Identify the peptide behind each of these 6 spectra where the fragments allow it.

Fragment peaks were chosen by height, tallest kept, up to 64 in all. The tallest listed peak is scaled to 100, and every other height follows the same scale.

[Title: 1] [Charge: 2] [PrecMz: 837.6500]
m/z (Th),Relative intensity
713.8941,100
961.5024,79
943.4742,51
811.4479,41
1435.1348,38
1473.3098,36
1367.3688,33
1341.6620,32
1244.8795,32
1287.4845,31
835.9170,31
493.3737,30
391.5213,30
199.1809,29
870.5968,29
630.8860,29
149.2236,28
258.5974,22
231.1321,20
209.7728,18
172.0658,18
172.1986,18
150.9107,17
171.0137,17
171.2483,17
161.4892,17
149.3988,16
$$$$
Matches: no peptide assigned

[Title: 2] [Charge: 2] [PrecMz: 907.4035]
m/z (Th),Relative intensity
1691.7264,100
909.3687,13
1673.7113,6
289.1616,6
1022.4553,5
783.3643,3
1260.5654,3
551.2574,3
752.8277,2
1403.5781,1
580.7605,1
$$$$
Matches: unidentified

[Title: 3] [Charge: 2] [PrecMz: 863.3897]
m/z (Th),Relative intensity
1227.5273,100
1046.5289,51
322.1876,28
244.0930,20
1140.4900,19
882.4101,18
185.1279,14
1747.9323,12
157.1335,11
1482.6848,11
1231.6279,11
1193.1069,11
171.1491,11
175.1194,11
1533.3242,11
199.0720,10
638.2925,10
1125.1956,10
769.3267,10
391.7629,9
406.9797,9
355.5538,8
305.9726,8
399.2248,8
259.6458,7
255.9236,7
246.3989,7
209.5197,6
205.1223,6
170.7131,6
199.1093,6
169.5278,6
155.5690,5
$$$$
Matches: no peptide assigned

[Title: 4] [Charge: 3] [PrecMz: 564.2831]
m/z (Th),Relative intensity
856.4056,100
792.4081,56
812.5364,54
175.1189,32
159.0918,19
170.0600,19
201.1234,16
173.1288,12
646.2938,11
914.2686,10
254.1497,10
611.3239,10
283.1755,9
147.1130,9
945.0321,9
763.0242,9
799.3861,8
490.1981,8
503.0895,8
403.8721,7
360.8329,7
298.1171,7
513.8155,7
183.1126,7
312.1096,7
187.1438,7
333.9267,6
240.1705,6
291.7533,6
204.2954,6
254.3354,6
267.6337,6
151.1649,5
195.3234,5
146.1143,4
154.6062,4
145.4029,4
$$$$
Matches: no peptide assigned

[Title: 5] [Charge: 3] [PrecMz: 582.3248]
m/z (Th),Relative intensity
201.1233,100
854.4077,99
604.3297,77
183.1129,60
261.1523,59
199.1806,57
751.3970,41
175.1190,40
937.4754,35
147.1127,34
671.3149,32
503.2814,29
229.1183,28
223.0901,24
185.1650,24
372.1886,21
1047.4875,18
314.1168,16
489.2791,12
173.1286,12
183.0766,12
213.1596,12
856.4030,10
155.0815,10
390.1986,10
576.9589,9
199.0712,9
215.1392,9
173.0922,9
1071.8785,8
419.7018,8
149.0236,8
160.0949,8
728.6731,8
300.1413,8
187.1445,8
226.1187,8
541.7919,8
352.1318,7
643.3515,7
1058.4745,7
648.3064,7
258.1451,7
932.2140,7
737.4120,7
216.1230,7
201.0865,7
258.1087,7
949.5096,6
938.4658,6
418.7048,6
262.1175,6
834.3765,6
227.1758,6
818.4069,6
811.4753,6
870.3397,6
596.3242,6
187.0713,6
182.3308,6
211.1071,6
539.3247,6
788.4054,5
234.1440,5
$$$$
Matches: no reliable match

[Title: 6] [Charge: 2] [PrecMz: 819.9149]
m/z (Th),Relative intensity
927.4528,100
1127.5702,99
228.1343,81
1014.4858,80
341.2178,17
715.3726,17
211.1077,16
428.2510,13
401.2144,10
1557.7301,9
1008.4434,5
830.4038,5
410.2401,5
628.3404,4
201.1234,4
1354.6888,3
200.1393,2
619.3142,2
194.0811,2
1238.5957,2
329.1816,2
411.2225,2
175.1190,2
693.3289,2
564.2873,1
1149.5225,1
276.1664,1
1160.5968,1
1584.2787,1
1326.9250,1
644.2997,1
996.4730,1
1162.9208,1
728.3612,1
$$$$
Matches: not identified

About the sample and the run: The sample analysed here came from Mus musculus. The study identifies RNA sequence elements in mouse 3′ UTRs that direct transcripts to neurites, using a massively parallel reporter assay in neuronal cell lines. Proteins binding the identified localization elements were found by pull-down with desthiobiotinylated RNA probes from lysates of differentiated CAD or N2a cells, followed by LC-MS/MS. The digestion used trypsin. Instrument for these spectra: Q Exactive HF. Multiply charged fragments may be listed at their singly charged m/z, since the data were charge-deconvoluted.